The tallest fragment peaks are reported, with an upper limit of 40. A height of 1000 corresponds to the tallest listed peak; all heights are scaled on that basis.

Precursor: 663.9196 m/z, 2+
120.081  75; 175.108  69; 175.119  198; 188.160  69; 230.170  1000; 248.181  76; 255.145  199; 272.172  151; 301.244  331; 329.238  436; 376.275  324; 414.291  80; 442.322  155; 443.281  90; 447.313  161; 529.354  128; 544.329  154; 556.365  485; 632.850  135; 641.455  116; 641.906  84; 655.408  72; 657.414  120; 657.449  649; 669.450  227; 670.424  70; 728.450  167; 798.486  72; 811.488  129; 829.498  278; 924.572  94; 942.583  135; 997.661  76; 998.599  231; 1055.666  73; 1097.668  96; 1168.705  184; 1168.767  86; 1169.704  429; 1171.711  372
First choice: (tmt)-VNTIATLLPR (near certain, 99%)
Monoisotopic mass: 1325.8234 Da; Intensity explained: 49%; Bonds covered: 9 of 9; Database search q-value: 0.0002; Neutral mass: 1325.825 Da
Identified fragments: 175.119 -> y1, 272.172 -> y2, 670.424 -> y6, 998.599 -> y9, 329.238 -> b1, 443.281 -> b2, 544.329 -> b3, 657.414 -> b4, 728.450 -> b5, 829.498 -> b6, 942.583 -> b7, 1055.666 -> b8, 255.145 -> y2-NH3, 811.488 -> b6-H2O, 924.572 -> b7-H2O, 301.244 -> a1, 655.408 -> parent-NH3 2+, 230.170 -> whole tag

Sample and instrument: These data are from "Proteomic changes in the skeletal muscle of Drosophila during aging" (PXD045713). Taxon: Drosophila melanogaster. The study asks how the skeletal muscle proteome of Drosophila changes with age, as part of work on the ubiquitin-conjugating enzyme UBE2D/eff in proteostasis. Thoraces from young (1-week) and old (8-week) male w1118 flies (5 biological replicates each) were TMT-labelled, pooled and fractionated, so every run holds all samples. The sample: run type: fraction series; strain: w1118; material: thorax (skeletal muscle), male; mixed conditions: age 1 week and 8 weeks; fraction: 15. Peptides were generated by digestion with trypsin. Spectra were recorded on Orbitrap Fusion using HCD fragmentation.